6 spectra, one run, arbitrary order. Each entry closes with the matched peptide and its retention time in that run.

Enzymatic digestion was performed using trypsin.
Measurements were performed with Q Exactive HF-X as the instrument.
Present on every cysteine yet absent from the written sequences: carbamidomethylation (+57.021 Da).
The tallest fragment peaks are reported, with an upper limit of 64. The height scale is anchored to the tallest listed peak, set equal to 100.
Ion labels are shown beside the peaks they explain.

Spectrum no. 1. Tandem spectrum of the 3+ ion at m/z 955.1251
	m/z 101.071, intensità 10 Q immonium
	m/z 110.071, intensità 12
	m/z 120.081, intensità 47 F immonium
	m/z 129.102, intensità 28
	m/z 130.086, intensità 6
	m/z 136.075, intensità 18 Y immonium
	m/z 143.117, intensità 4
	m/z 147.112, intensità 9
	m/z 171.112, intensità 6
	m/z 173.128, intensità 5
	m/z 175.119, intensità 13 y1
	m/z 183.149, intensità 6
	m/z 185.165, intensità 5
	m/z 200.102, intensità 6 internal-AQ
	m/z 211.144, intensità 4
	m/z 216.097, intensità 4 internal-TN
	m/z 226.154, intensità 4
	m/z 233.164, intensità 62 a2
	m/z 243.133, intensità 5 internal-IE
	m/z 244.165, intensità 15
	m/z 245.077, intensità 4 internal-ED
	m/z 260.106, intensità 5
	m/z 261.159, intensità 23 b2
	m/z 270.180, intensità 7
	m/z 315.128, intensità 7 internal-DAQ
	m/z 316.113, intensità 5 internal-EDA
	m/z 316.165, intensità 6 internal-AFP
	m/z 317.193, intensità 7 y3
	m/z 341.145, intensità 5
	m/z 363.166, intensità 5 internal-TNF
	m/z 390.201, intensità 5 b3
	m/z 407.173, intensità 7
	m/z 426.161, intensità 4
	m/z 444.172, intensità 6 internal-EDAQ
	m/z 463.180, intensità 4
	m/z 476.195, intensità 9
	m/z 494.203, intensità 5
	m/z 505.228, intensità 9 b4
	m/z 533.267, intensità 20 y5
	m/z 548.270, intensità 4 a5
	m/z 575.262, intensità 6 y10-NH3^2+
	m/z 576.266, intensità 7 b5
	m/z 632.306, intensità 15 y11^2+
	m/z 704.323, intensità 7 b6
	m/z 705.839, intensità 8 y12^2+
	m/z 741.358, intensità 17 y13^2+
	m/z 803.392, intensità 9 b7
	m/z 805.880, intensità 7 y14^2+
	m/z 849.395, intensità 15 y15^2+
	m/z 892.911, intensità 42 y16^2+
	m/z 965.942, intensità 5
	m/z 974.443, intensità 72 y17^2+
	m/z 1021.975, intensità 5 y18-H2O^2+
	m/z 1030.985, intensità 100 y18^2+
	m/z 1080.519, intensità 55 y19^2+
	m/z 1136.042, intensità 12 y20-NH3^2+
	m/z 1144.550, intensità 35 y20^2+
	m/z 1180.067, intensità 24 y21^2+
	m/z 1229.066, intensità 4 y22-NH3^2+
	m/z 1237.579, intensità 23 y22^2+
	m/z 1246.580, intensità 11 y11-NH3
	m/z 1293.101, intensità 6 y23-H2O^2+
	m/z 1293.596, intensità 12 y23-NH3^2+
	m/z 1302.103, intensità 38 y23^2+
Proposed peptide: FIEDAQVLYSSEAFPTNFRDSEAAR 0.99
tR = 55.8 min

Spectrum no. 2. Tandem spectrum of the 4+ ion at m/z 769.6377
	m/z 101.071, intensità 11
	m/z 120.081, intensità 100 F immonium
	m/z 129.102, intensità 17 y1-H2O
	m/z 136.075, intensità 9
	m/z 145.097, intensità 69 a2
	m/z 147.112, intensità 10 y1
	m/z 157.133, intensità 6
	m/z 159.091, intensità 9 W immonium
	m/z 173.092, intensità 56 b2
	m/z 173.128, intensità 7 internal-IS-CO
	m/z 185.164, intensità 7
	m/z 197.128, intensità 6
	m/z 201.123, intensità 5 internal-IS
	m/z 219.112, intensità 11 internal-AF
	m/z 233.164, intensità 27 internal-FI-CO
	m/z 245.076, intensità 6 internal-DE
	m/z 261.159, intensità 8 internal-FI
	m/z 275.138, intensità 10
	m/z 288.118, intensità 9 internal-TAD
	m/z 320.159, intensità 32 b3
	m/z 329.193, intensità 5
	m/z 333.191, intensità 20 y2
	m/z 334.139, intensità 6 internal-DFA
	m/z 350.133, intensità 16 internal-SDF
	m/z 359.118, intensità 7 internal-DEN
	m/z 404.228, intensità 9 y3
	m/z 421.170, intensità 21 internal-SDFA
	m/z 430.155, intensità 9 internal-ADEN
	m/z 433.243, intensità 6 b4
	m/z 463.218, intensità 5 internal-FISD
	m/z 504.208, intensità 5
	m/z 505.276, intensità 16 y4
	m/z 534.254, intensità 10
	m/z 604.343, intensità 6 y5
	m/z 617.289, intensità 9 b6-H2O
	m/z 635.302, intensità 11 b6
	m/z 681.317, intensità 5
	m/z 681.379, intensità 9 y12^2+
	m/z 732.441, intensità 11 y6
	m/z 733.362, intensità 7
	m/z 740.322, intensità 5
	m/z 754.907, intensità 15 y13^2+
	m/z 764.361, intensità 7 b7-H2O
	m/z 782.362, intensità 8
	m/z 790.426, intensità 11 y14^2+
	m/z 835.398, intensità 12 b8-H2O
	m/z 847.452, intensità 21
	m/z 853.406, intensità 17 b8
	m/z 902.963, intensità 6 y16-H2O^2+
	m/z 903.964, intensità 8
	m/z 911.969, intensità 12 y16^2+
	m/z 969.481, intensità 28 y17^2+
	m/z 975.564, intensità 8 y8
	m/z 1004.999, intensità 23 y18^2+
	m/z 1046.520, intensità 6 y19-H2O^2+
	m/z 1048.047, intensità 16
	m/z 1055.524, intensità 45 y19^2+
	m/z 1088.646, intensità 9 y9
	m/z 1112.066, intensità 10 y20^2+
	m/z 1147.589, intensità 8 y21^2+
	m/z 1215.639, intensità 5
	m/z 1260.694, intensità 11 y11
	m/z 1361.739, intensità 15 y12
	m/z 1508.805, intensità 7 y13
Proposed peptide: TAFISDFAITADENAFTGDIKDKVTAWK 0.99
tR = 63.8 min

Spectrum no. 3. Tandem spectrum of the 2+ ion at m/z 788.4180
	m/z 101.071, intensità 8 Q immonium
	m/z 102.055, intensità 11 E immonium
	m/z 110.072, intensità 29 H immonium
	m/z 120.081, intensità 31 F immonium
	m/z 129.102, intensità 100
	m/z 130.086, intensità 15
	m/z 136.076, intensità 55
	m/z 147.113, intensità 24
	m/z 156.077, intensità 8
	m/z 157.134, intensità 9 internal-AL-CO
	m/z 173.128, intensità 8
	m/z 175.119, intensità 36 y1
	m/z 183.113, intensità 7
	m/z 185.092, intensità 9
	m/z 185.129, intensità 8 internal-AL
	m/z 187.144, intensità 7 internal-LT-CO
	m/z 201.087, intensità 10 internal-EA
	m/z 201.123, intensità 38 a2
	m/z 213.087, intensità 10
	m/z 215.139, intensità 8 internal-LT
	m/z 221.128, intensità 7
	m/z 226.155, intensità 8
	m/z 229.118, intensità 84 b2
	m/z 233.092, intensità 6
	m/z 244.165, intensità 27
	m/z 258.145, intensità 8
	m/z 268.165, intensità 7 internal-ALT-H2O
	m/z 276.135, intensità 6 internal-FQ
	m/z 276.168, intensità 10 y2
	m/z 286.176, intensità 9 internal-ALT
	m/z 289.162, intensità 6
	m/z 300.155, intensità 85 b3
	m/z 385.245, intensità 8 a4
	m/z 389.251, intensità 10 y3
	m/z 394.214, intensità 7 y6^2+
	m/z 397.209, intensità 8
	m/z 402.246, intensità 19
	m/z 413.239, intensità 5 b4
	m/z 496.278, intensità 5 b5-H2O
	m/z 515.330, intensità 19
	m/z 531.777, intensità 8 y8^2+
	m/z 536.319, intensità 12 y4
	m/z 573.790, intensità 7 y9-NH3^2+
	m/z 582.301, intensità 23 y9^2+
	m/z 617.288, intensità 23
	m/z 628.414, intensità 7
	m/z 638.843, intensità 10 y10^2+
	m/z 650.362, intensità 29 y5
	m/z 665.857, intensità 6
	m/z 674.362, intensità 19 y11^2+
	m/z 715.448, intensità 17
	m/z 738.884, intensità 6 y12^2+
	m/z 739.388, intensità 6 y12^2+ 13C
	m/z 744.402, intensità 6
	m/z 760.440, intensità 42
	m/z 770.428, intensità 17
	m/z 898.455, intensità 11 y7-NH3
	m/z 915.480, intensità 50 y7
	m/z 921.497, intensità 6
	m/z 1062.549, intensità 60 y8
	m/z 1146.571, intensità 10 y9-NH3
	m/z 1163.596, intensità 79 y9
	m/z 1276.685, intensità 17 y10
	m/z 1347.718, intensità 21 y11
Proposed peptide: VEALTFQHNFLTR 0.99
tR = 42.6 min

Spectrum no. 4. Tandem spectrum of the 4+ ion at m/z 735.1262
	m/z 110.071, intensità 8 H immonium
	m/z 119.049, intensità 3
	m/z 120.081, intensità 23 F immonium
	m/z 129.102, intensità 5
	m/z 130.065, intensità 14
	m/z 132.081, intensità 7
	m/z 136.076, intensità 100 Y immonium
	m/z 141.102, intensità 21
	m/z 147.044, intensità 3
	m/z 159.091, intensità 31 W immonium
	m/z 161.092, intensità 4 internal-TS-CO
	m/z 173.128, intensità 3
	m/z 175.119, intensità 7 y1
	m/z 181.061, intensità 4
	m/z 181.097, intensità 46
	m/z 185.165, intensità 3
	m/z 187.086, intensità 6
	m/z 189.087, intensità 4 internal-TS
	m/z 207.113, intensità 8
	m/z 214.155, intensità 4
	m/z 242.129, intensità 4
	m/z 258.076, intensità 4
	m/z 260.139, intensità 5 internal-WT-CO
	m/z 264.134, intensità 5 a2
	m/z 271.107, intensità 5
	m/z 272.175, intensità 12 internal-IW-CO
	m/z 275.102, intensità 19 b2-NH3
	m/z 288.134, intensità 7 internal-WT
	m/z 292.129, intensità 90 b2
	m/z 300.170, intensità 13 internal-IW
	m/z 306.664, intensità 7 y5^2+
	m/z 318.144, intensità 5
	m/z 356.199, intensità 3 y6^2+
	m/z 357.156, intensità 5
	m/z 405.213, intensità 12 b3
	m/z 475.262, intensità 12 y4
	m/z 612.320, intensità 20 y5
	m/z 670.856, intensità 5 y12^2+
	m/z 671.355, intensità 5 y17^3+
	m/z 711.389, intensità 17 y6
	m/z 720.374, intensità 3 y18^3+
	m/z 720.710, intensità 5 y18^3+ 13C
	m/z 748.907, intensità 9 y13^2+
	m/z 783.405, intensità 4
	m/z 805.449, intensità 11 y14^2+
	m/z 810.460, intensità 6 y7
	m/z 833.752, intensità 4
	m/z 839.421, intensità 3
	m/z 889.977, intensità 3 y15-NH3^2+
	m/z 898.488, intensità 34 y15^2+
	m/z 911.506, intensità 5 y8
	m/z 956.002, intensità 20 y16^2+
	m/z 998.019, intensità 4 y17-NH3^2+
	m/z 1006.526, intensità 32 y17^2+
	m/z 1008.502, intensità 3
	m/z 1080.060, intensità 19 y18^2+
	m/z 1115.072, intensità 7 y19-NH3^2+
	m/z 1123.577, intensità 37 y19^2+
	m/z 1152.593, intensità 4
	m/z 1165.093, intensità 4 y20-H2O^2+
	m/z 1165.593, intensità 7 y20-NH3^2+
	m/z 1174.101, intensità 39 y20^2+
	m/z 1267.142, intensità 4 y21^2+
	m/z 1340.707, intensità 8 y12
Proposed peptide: YQIWTSFTDWLRPGFQTVVHSVNR 0.99
tR = 65.7 min

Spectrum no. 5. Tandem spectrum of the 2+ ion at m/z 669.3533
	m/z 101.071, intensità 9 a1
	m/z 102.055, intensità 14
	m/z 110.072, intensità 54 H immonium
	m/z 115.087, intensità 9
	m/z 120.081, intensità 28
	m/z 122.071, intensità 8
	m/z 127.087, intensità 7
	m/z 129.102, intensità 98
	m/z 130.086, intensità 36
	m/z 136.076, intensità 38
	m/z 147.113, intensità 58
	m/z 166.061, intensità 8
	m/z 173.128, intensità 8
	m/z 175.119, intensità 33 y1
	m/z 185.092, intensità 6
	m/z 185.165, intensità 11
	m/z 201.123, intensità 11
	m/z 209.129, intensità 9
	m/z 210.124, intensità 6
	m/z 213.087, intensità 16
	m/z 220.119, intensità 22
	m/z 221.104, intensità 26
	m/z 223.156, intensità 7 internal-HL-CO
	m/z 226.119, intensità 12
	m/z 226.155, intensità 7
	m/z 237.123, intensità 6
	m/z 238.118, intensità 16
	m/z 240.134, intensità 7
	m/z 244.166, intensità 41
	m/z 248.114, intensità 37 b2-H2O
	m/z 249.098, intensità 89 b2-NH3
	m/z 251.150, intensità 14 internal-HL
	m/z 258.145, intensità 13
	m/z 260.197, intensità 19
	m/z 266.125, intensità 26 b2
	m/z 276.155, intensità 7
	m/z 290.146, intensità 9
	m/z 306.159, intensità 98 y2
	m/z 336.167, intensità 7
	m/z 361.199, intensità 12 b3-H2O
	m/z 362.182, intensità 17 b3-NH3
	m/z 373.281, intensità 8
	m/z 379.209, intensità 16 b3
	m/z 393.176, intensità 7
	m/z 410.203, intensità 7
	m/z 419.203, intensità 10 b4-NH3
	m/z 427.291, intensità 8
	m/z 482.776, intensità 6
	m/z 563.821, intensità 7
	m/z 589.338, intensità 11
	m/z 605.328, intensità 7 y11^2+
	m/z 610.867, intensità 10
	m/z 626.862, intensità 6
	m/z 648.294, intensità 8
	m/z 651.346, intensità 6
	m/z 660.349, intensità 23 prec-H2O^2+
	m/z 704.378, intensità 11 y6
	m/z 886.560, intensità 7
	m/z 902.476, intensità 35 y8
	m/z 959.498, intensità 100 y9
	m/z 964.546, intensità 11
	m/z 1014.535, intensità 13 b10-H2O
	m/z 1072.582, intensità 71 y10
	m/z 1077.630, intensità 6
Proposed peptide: QHLGPTGIIDMR 0.99
tR = 32.6 min

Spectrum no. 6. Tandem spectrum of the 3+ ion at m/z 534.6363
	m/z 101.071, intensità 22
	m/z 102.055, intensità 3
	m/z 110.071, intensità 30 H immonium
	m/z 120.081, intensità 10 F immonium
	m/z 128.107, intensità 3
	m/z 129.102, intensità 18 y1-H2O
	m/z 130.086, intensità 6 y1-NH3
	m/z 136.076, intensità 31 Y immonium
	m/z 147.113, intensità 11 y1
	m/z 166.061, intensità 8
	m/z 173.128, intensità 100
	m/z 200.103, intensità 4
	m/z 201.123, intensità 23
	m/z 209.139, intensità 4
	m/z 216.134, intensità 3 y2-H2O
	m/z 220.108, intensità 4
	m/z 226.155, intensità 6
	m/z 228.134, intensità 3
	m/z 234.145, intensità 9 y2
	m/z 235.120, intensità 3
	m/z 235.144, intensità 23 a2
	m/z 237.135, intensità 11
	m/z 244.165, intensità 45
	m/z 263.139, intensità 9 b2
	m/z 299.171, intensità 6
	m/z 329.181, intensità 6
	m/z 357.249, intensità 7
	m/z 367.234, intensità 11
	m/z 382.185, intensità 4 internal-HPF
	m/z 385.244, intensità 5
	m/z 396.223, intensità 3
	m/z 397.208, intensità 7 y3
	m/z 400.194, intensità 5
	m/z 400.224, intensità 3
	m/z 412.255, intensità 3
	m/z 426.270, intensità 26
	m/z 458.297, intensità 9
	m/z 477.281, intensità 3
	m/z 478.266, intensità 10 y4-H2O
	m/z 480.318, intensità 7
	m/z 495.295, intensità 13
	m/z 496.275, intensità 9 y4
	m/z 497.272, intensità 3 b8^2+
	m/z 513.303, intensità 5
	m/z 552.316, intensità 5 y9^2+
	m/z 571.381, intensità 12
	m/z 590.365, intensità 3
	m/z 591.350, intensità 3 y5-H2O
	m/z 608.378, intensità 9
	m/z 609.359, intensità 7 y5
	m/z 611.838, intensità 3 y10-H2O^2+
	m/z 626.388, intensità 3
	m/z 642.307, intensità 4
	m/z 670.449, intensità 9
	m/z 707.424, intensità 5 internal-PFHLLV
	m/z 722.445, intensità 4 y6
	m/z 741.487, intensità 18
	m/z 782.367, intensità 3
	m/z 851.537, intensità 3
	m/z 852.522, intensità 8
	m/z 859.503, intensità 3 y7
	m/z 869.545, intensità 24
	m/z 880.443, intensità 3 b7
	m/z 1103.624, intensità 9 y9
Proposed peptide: VYVHPFHLLVYSK 0.90
Probable co-eluting peptide: TVQAVLTIPK (2+), giving b2 201.123, y2 244.165, b3 329.181, y3 357.249, y4 458.297, y5 571.381, y6 670.449, y7 741.487, y8 869.545
tR = 37.9 min